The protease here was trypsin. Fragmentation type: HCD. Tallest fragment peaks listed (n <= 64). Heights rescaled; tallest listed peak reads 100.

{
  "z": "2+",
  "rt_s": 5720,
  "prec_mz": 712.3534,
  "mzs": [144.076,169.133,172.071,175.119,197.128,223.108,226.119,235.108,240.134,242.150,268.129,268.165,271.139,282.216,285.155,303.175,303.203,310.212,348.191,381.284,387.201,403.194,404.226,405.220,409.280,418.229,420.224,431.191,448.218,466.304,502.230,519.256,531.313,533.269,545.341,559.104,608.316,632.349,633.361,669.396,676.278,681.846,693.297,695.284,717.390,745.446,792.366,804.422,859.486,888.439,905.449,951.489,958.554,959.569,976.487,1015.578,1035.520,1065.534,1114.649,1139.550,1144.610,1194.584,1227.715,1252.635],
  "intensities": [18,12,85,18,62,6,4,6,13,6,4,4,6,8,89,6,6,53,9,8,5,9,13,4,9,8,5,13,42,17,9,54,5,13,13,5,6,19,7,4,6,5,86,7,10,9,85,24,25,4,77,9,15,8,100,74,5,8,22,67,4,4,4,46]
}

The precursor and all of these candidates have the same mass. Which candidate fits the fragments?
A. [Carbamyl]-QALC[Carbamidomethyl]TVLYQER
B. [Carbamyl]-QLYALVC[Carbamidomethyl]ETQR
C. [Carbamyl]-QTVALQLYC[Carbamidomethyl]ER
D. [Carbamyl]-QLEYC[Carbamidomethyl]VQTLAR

Answer: B

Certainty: 99%
Labelled peaks: y1 +R 175.119; y2 +Q 303.175; y3 +T 404.226; y4 +E 533.269; y5 +C[Carbamidomethyl] 693.297; y6 +V 792.366; y7 +L 905.449; y8 +A 976.487; y9 +Y 1139.550; y10 +L 1252.635; b1 +[Carbamyl]-Q 172.071; b2 +L 285.155; b3 +Y 448.218; b4 +A 519.256; y3-17 387.201; y5-17 676.278; b2-17 268.129; b3-17 431.191; b4-17 502.230; a1 144.076; a3 420.224; internal YA 235.108; internal LYA 348.191